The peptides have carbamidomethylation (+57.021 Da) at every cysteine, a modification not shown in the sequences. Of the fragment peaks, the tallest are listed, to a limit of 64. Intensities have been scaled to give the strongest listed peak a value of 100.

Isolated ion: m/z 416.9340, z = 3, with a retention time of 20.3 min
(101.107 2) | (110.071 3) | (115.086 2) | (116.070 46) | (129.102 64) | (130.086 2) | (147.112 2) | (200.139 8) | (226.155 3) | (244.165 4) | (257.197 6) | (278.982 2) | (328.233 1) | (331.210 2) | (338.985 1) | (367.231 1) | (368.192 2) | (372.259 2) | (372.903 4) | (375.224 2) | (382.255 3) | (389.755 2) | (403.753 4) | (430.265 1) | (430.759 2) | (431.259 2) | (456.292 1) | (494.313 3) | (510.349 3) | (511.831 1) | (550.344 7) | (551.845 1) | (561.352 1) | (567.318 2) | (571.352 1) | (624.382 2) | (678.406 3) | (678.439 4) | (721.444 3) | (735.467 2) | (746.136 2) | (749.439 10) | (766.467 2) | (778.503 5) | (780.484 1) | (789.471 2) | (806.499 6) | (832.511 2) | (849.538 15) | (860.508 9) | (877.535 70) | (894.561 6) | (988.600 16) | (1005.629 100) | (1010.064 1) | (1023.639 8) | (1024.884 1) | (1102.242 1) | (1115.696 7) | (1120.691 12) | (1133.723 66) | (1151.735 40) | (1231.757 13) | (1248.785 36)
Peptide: KPRKPAGAAKKP
Probability: 99%
Formula: C56H101N19O13
Theoretical neutral mass: 1247.7826 Da
Intensity explained: 71%
Bonds covered: 10 of 11
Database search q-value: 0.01
Taxon: Homo sapiens
Fragment matches: 116.07 -> y1+ +P | 244.17 -> y2+ +K | 372.26 -> y3+ +K | 571.35 -> y6+ +GAA | 1023.64 -> y10+ | 1120.69 -> y11+ +P | 226.16 -> b2+ +KP | 382.26 -> b3+ +R | 510.35 -> b4+ +K | 678.44 -> b6+ +PA | 735.47 -> b7+ +G | 806.50 -> b8+ +A | 403.75 -> b8++ | 877.54 -> b9+ +A | 1005.63 -> b10+ +K | 1133.72 -> b11+ +K | 331.21 -> b6-NH3++ | 789.47 -> b8-NH3+ | 860.51 -> b9-NH3+ | 430.27 -> b9-H2O++ | 430.76 -> b9-NH3++ | 988.60 -> b10-NH3+ | 494.31 -> b10-H2O++ | 101.11 -> a1+ | 778.50 -> a8+ | 849.54 -> a9+ | 1248.79 -> precursor+ | 200.14 -> int. AK | 257.20 -> int. KK | 328.23 -> int. AKK | 368.19 -> int. PAGAA | 550.34 -> int. PRKPA

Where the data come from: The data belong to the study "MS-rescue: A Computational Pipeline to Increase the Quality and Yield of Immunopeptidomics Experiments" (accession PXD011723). Derived from Homo sapiens. Immunopeptidomics of the Jurkat T-cell leukemia line, in which HLA class I peptides were isolated after cell lysis with different detergents at concentrations above or below their critical micelle concentration. The data serve to test a computational pipeline that refines peptide-spectrum assignment using the HLA allele binding specificities of the cell line. Data were acquired on peptides that had not been treated with a protease. Data were collected on Orbitrap Fusion Lumos.